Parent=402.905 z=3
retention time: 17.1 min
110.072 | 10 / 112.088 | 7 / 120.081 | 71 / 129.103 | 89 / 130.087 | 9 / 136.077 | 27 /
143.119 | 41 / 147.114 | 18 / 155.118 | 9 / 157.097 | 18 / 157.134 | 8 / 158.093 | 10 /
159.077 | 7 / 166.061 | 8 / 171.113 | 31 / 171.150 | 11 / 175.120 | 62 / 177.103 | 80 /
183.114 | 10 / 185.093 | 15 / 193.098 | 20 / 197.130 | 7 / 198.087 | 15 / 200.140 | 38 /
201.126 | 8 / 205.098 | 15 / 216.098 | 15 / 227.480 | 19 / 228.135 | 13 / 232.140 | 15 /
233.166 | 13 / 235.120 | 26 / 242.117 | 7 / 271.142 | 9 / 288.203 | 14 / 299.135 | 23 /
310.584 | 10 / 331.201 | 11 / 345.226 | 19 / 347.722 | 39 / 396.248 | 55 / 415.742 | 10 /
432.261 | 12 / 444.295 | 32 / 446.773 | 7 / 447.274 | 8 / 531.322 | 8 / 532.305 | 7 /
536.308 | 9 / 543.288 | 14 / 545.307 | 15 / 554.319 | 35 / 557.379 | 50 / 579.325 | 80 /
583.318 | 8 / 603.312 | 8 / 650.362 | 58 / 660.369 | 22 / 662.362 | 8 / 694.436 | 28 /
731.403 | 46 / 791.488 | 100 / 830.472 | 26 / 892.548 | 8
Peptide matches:
#1 VGGTTPHLVLGR - high, 99%
Calculated mass: 1205.6881 Da; Share of listed intensity explained: 40%; Backbone bonds with an ion: 10 of 11; Precursor neutral mass: 1205.693 Da
What each peak is: {"791.488": "y7", "129.103": "a2", "175.120": "y1", "396.248": "y7(2+)", "557.379": "y5", "347.722": "y6(2+)", "554.319": "y11(2+)", "444.295": "y4", "694.436": "y6", "345.226": "y3", "157.097": "b2", "216.098": "int(GGT)", "198.087": "int(GGT-18)", "232.140": "y2", "158.093": "y1-17", "110.072": "imm H", "447.274": "int(PHLV)", "112.088": "imm R-17", "446.773": "y8(2+)"}

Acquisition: For digestion, trypsin was used. Fragmentation was carried out by HCD, with Q Exactive HF as the instrument.